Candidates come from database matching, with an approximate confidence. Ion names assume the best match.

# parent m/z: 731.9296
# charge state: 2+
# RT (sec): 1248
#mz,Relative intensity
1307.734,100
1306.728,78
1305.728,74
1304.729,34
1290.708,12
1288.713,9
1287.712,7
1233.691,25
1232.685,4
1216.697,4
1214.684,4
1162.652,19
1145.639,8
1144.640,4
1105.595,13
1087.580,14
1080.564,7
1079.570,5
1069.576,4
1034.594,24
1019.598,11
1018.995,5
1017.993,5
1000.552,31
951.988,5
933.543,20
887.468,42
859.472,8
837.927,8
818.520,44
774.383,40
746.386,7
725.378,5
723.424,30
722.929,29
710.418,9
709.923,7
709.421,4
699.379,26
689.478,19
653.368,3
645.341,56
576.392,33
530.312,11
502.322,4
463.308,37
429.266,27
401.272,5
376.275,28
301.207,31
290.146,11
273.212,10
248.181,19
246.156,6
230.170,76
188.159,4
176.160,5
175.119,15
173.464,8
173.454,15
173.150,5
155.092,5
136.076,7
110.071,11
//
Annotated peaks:
376.275: y1
463.308: y2
576.392: y3
689.478: y4
818.520: y5
933.543: y6
1034.594: y7
1162.652: y8
301.207: b1
429.266: b2
530.312: b3
645.341: b4
774.383: b5
887.468: b6
1000.552: b7
1087.580: b8
1144.640: y8-H2O
1069.576: b8-H2O
273.212: a1
401.272: a2
502.322: a3
746.386: a5
859.472: a6
722.929: precursor-H2O^2
723.424: precursor-NH3^2
230.170: tag ion
First choice: [+229.1629]-AQTDEILSK[+229.1629] (secure, 99%)
PTMs: a TMT 6/10/11-plex tag on the N-terminus and a TMT 6/10/11-plex tag on K9
Elemental formula: C58[13C]8H113N13[15N]2O21
Precursor mass error: +0.1 ppm
Bonds covered: 8 of 8
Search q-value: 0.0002

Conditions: Sample organism: Homo sapiens. Sample details: material: sperm from semen; clinical group: normal. The digesting enzyme was trypsin. Measured on Orbitrap Fusion (HCD).